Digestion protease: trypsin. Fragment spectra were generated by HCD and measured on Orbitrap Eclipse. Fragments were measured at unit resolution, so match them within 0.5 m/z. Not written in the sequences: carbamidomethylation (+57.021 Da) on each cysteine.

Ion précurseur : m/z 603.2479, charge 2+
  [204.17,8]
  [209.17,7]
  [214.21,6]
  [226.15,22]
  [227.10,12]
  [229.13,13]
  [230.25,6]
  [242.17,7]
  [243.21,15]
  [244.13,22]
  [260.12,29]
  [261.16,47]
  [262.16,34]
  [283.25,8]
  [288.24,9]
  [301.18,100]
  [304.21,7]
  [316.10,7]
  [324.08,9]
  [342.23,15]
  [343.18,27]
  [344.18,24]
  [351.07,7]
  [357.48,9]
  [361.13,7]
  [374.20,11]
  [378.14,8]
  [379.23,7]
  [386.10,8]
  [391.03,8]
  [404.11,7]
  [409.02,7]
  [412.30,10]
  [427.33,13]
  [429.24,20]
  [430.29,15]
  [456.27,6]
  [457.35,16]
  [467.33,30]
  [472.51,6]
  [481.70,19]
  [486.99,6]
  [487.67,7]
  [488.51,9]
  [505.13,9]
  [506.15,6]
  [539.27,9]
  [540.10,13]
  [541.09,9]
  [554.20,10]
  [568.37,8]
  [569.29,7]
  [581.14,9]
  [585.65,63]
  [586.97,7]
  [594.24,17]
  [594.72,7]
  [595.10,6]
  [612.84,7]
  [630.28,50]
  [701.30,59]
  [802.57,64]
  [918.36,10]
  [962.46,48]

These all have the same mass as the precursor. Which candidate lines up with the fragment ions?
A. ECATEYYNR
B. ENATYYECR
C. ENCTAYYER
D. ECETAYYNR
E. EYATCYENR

C (ENCTAYYER).

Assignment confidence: 0.99
Peak annotations: 226.15: b2-H2O, 244.13: b2, 304.21: y2, 386.10: b3-H2O, 404.11: b3, 467.33: y3, 481.70: y7^2, 505.13: b4, 594.24: precursor-H2O^2, 630.28: y4, 701.30: y5, 802.57: y6, 962.46: y7